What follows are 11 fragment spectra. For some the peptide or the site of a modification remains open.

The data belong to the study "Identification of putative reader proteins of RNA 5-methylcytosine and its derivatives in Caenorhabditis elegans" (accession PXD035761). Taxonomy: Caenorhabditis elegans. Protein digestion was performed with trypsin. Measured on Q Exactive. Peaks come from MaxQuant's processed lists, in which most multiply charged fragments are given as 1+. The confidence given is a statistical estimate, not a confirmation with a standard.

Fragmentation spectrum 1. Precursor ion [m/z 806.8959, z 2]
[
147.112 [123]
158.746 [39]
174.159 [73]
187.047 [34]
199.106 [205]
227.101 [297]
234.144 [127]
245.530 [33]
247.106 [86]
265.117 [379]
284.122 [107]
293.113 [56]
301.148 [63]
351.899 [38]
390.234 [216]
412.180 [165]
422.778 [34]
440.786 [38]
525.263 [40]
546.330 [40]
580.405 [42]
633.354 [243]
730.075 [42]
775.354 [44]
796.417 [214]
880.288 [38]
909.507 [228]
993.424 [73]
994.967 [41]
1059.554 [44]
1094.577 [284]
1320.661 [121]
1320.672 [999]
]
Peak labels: 147.112 (y1) | 199.106 (internal PE-CO) | 227.101 (internal PE) | 234.144 (y2) | 265.117 (a2) | 284.122 (internal PEG) | 293.113 (b2) | 301.148 (internal SGVG) | 390.234 (y4) | 412.180 (internal PEGQ) | 525.263 (internal PEGQL) | 546.330 (y6) | 633.354 (y7) | 796.417 (y8) | 909.507 (y9) | 1094.577 (y11) | 1320.672 (y13)
Putative peptide: EYPEGQLYSGVGVSK, 99%
Precursor mass error: -0.5 ppm
Backbone bonds with an ion: 9 of 14
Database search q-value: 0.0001
Protein's organism: Caenorhabditis elegans
Measured neutral mass: 1611.777 Da

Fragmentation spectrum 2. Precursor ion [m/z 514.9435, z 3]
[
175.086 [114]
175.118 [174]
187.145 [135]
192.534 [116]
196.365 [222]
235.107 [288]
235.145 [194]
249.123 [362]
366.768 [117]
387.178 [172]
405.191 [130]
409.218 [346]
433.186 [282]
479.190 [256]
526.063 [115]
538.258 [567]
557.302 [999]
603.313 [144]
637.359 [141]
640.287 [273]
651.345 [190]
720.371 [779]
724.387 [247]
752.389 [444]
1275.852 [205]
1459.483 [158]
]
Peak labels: 557.302 (b5) | 637.359 (y5) | 720.371 (b6) | 724.387 (y6)
Putative peptide: RTIGEYVSTEFLK, 90%
Precursor mass error: -0.2 ppm
Backbone bonds with an ion: 4 of 12
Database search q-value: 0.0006
Protein's organism: Caenorhabditis elegans
Measured neutral mass: 1541.809 Da

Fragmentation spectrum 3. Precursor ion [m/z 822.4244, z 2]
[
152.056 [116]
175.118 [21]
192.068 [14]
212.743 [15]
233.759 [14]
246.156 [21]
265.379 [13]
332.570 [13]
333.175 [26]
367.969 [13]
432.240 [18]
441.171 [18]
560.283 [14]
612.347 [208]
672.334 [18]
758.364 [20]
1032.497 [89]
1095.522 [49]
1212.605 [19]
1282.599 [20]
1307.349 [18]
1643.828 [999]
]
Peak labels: 333.175 (y3) | 432.240 (y4) | 612.347 (b5) | 1032.497 (y9) | 1212.605 (b10) | 1643.828 (p)
Putative peptide: IRLNDPIC[Carbamidomethyl]TEVGEK, 60%
Measured neutral mass: 1642.834 Da

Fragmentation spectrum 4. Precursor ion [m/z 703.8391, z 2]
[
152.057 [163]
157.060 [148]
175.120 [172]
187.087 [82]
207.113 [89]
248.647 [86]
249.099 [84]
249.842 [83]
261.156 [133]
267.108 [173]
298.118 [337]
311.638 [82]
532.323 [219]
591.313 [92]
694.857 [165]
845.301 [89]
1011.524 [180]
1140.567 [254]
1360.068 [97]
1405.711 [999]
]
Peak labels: 175.120 (y1) | 249.099 (b2-H2O) | 267.108 (b2) | 1011.524 (y9) | 1140.567 (y10)
Putative peptide: EHEFSFVEGAVR, 90%
Precursor mass error: +0.7 ppm
Backbone bonds with an ion: 3 of 11
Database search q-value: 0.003
Protein's organism: Caenorhabditis elegans
Measured neutral mass: 1405.664 Da

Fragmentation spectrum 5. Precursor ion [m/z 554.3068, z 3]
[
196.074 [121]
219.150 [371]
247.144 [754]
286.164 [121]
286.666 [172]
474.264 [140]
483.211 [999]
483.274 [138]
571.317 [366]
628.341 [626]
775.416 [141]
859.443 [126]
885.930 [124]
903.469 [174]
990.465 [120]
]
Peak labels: 219.150 (a2) | 247.144 (b2) | 286.164 (y5²⁺) | 474.264 (y4) | 571.317 (y5) | 628.341 (y6) | 775.416 (y7) | 903.469 (y9)
Putative peptide: VFIPSTIGAFGPTTPR, 90%
Precursor mass error: +0.1 ppm
Backbone bonds with an ion: 6 of 15
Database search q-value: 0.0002
Protein's organism: Caenorhabditis elegans
Measured neutral mass: 1659.899 Da

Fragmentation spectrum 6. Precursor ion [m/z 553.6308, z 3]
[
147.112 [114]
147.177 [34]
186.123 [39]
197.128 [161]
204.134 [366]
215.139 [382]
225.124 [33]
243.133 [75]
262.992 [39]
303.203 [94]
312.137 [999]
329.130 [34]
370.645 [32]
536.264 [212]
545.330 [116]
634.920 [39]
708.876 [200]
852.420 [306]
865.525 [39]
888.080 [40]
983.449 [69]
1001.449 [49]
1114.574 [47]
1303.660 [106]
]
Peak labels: 147.112 (y1) | 186.123 (y2-H2O) | 204.134 (y2) | 215.139 (a2) | 225.124 (b2-H2O) | 243.133 (b2) | 303.203 (y3) | 545.330 (y5) | 708.876 (y12²⁺) | 852.420 (b7-H2O) | 983.449 (b8-H2O) | 1303.660 (y11)
Putative peptide: EILNREDMIELVGK, 90%
Precursor mass error: -0.2 ppm
Backbone bonds with an ion: 6 of 13
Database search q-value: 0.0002
Protein's organism: Caenorhabditis elegans
Measured neutral mass: 1657.871 Da

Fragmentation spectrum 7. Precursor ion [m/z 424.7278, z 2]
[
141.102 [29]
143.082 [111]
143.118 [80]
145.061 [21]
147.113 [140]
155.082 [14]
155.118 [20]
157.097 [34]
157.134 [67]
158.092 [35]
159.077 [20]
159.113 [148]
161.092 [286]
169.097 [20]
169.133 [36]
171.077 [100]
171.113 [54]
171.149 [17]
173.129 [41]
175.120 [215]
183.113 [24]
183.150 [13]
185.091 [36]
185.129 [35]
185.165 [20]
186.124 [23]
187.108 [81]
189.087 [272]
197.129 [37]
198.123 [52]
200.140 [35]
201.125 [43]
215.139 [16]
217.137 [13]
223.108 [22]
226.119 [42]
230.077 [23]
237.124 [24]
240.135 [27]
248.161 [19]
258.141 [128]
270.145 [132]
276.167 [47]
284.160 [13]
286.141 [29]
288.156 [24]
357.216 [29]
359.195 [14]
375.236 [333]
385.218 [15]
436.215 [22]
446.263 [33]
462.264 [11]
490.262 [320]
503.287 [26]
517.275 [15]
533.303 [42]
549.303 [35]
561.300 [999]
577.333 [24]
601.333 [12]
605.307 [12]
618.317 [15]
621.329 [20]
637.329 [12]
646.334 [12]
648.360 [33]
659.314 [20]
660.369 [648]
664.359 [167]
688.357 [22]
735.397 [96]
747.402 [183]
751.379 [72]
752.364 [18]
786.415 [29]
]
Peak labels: 143.118 (internal VA-CO) | 158.092 (y1-NH3) | 159.113 (internal SV-CO) | 161.092 (a2) | 169.097 (internal SV-H2O) | 171.077 (b2-H2O) | 171.113 (internal VA) | 173.129 (internal VT-CO) | 175.120 (y1) | 183.113 (internal VT-H2O) | 187.108 (internal SV) | 189.087 (b2) | 201.125 (internal VT) | 237.124 (y4-NH3²⁺) | 270.145 (b3-H2O) | 276.167 (y2) | 286.141 (internal VAD) | 288.156 (b3) | 359.195 (b4) | 375.236 (y3) | 490.262 (y4) | 561.300 (y5) | 660.369 (y6) | 747.402 (y7)
Putative peptide: TSVADVTR, 99%
Precursor mass error: +1.3 ppm
Backbone bonds with an ion: 7 of 7
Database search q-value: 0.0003
Protein's organism: Caenorhabditis elegans
Measured neutral mass: 847.441 Da

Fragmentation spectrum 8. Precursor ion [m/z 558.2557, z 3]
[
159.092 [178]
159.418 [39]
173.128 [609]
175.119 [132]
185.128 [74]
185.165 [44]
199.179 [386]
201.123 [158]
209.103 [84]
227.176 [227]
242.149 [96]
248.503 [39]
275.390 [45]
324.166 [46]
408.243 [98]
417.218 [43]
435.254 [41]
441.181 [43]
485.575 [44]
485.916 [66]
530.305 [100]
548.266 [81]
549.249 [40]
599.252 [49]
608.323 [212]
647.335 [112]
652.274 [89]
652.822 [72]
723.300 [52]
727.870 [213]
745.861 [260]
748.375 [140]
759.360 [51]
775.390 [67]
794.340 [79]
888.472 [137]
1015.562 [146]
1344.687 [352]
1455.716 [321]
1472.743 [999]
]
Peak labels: 175.119 (y1) | 209.103 (b2) | 417.218 (y3) | 530.305 (y4) | 652.274 (b6) | 723.300 (b7) | 748.375 (y6) | 794.340 (b8)
Putative peptide: HAEAQDAAMSMLQNR, 90%
Precursor mass error: -0.3 ppm
Backbone bonds with an ion: 8 of 14
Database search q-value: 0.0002
Protein's organism: Caenorhabditis elegans
Measured neutral mass: 1671.745 Da

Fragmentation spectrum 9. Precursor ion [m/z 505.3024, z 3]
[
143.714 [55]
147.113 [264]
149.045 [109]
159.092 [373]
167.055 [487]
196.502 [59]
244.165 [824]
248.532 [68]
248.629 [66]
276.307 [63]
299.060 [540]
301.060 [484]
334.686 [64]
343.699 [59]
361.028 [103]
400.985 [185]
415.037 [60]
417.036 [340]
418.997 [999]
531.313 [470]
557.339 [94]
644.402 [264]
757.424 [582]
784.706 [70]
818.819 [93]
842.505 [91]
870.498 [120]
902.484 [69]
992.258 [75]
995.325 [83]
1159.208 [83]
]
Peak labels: 147.113 (y1) | 244.165 (y2) | 334.686 (b6-H2O²⁺) | 343.699 (b6²⁺) | 531.313 (y5) | 644.402 (y6) | 757.424 (b7) | 842.505 (a8) | 870.498 (b8)
Putative peptide: LRDSITAILSSLPK, 90%
Precursor mass error: -1.4 ppm
Backbone bonds with an ion: 6 of 13
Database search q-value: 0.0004
Protein's organism: Caenorhabditis elegans
Measured neutral mass: 1512.885 Da

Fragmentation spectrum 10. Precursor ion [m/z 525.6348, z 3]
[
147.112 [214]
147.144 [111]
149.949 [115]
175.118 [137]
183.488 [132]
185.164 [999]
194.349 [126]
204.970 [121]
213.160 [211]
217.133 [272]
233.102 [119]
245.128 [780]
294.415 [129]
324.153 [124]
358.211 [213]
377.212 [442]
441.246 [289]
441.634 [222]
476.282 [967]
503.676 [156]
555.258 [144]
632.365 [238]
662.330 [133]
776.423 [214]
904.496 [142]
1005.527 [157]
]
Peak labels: 175.118 (y1) | 185.164 (a2) | 213.160 (b2) | 217.133 (internal PF-CO) | 245.128 (internal PF) | 358.211 (internal PFL) | 377.212 (y3) | 476.282 (y4) | 632.365 (y6) | 776.423 (y8) | 1005.527 (y10)
Putative peptide: IVPFLTQGSGVVTTR, 99%
Precursor mass error: -0.1 ppm
Backbone bonds with an ion: 7 of 14
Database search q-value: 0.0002
Protein's organism: Caenorhabditis elegans
Measured neutral mass: 1573.883 Da

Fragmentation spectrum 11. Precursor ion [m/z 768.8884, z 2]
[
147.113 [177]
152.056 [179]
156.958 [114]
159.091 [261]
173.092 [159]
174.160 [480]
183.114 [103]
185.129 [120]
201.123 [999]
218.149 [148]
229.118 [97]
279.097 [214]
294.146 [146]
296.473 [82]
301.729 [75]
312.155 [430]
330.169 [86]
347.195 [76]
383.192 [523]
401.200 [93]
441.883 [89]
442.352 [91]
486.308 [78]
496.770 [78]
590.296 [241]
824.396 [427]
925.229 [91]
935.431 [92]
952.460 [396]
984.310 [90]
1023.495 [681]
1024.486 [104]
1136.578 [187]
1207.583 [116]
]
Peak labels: 147.113 (y1) | 159.091 (W immonium) | 173.092 (internal TA) | 185.129 (internal AL) | 201.123 (a2) | 218.149 (y2) | 229.118 (b2) | 312.155 (b3-H2O) | 330.169 (b3) | 347.195 (y3) | 383.192 (b4-H2O) | 401.200 (b4) | 590.296 (y5) | 824.396 (y7) | 935.431 (y8-NH3) | 952.460 (y8) | 1023.495 (y9) | 1136.578 (y10)
Putative peptide: EVTALAQSFGWEAK, 99%
Precursor mass error: +0.2 ppm
Backbone bonds with an ion: 10 of 13
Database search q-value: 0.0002
Protein's organism: Caenorhabditis elegans
Measured neutral mass: 1535.762 Da